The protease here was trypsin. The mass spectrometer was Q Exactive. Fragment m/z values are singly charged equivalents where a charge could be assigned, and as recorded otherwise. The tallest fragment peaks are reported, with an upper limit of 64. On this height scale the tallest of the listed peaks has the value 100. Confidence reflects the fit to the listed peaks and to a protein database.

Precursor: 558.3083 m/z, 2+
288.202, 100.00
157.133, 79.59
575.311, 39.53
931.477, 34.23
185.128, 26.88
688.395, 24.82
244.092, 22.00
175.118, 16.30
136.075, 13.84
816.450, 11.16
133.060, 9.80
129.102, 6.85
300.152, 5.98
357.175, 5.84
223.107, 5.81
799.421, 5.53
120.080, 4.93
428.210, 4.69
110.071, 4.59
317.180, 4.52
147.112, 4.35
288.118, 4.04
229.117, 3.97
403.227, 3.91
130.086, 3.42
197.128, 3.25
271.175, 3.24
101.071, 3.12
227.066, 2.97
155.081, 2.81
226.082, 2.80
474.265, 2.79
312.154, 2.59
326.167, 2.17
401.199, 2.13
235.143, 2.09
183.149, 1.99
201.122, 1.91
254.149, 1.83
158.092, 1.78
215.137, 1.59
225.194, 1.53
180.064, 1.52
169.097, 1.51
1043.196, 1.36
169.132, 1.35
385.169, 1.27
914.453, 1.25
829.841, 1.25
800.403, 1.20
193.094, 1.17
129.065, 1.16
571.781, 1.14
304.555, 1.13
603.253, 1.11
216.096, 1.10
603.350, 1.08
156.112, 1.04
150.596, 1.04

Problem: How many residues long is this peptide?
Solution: Peptide length = 10 residues.

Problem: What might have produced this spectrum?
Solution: {"AIDQITADIR": 0.99}

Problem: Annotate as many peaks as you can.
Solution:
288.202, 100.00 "y_2"
157.133, 79.59 "a_2"
575.311, 39.53 "y_5"
931.477, 34.23 "y_8"
185.128, 26.88 "b_2"
688.395, 24.82 "y_6"
244.092, 22.00 "int(DQ)"
175.118, 16.30 "y_1"
136.075, 13.84 "?"
816.450, 11.16 "y_7"
133.060, 9.80 "?"
129.102, 6.85 "?"
300.152, 5.98 "b_3"
357.175, 5.84 "int(IDQ)"
223.107, 5.81 "?"
799.421, 5.53 "y_7-NH3"
120.080, 4.93 "?"
428.210, 4.69 "b_4"
110.071, 4.59 "?"
317.180, 4.52 "?"
147.112, 4.35 "?"
288.118, 4.04 "int(TAD)"
229.117, 3.97 "int(ID)"
403.227, 3.91 "y_3"
130.086, 3.42 "?"
197.128, 3.25 "int(IT-H2O)"
271.175, 3.24 "y_2-NH3"
101.071, 3.12 "Imm-Q"
227.066, 2.97 "?"
155.081, 2.81 "?"
226.082, 2.80 "?"
474.265, 2.79 "y_4"
312.154, 2.59 "?"
326.167, 2.17 "?"
401.199, 2.13 "int(ITAD)"
235.143, 2.09 "?"
183.149, 1.99 "?"
201.122, 1.91 "int(ID-CO)"
254.149, 1.83 "?"
158.092, 1.78 "y_1-NH3"
215.137, 1.59 "int(IT)"
225.194, 1.53 "?"
180.064, 1.52 "?"
169.097, 1.51 "?"
1043.196, 1.36 "?"
169.132, 1.35 "?"
385.169, 1.27 "?"
914.453, 1.25 "y_8-NH3"
829.841, 1.25 "?"
800.403, 1.20 "?"
193.094, 1.17 "?"
129.065, 1.16 "?"
571.781, 1.14 "?"
304.555, 1.13 "?"
603.253, 1.11 "?"
216.096, 1.10 "int(DQ-CO)"
603.350, 1.08 "?"
156.112, 1.04 "?"
150.596, 1.04 "?"